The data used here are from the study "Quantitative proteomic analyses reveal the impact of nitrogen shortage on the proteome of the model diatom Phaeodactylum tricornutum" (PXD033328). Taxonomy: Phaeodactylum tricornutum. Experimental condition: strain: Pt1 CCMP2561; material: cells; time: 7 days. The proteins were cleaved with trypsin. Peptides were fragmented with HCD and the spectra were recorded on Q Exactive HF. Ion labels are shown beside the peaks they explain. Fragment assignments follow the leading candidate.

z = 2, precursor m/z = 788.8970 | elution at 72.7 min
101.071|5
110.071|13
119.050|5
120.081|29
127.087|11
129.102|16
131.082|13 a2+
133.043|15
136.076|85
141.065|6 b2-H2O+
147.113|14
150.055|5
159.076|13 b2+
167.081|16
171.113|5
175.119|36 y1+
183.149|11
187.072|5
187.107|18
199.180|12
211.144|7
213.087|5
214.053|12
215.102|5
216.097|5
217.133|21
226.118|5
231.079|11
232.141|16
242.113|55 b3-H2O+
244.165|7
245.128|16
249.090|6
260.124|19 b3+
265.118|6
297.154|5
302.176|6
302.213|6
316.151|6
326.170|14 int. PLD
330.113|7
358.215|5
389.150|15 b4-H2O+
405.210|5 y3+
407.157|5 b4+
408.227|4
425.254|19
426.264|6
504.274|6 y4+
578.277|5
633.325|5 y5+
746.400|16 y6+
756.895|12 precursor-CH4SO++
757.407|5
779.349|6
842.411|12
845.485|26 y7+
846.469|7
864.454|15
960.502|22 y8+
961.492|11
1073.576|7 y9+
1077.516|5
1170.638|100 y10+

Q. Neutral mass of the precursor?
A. The m/z less the proton mass (1.00728), all multiplied by 2, is 1575.779 Da.

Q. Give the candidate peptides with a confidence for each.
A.
1) SATM[+15.9949]PLDVLEVTER - 99%